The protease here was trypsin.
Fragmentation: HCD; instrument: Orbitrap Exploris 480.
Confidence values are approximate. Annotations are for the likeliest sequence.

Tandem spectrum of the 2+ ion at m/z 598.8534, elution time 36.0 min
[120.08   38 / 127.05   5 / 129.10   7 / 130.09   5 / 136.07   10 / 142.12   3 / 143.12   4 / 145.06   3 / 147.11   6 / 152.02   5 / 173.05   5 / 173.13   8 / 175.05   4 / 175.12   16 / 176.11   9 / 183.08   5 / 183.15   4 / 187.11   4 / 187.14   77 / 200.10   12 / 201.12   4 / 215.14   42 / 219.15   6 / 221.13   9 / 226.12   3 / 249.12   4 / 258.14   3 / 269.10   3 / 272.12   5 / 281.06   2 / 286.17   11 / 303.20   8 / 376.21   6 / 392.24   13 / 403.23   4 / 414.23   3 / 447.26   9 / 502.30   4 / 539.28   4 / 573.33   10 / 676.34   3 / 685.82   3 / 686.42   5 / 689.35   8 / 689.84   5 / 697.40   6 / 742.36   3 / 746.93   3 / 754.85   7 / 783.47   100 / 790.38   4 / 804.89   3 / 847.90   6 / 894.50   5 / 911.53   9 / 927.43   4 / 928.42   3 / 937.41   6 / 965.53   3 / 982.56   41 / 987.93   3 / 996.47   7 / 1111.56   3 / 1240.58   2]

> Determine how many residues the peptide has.
Number of residues: 11.

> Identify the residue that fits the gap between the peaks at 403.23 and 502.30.
The difference is 99.07, which corresponds to valine (V), residue mass 99.07.

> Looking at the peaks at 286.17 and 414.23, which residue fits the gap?
gap=128.06; residue=glutamine (Q); residue mass=128.06

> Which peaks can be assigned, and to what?
y1 at 175.12, a2 at 187.14, internal AQ at 200.10, b2 at 215.14, internal QP at 226.12, b3 at 286.17, y7++ at 392.24, y3 at 403.23, b4 at 414.23, y8-H2O++ at 447.26, y4 at 502.30, y5 at 573.33, y6 at 686.42, y7 at 783.47, y8-NH3 at 894.50, y8 at 911.53, y9-NH3 at 965.53, y9 at 982.56

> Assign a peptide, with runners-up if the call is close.
TIAQPLAVIDR
Reliability: 99%